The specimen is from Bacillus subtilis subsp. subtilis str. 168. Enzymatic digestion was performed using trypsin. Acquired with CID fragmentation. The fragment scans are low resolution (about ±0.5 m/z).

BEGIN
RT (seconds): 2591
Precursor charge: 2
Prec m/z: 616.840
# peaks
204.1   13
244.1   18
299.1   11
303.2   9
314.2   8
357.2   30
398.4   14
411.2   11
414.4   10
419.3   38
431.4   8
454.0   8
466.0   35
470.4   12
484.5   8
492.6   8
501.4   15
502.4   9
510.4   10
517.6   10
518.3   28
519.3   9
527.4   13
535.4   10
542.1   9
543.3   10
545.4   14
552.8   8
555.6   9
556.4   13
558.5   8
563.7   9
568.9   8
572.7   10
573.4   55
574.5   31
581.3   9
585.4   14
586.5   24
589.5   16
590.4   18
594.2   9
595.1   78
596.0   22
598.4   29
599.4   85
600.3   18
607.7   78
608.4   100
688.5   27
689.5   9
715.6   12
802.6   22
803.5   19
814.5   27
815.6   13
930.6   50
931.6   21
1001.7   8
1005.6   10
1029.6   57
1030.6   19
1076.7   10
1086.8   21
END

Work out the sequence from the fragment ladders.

Precursor neutral mass is 1231.665 Da (m/z 616.840, charge state 2+).

y series | from C-terminus | start H2O + H+ (19.018):
y2 204.1: +185.1 = a gap that may be A + N, or G + K/Q (this step gives no order)
y3 303.2: +99.1 = V
y4 431.4: +128.2 = K/Q
y5 545.4: +114.0 = N
y7 715.6: +170.2 = a gap that may be A + V, or G + L/I (this step gives no order)
y8 814.5: +98.9 = V
y10 1076.7: +262.2 = a gap that may be D + F, or D + M(+15.99), or M + M, or V + Y (this step gives no order)
Spacing between the final y ion and MH+: 156.0 = R

b-ion ladder, read starting at the N-terminus, from a single proton (1.007):
b? 419.3: +418.3 = residues left unassigned
b? 518.3: +99.0 = V
b? 688.5: +170.2 = a gap that may be A + V, or G + L/I (this step gives no order)
b? 802.6: +114.1 = N
b? 930.6: +128.0 = K/Q
b? 1029.6: +99.0 = V
b? 1086.8: +57.2 = G
Going from the last b ion to the whole peptide (MH+ minus water): 127.9 = K/Q

Sequence with mass gaps: R<gap 262.2>V<gap 170.2>N(K/Q)VG(K/Q).

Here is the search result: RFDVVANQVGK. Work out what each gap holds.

The gap of 262.2 is FD, calculated 262.095.
The gap of 170.2 is VA, calculated 170.106.
Whole peptide: calculated 1231.667 Da, measured 1231.665.

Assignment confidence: almost certain
Fragment matches:
204.1 → y2
303.2 → y3
414.4 → y4-NH3
419.3 → b3
431.4 → y4
501.4 → b4-NH3
518.3 → b4
519.3 → b4 iso1
545.4 → y5
599.4 → b5-H2O or y6-NH3
607.7 → precursor-H2O++
688.5 → b6
689.5 → b6 iso1
715.6 → y7
802.6 → b7
814.5 → y8
815.6 → y8 iso1
930.6 → b8
931.6 → b8 iso1
1001.7 → a9
1029.6 → b9
1030.6 → b9 iso1
1076.7 → y10
1086.8 → b10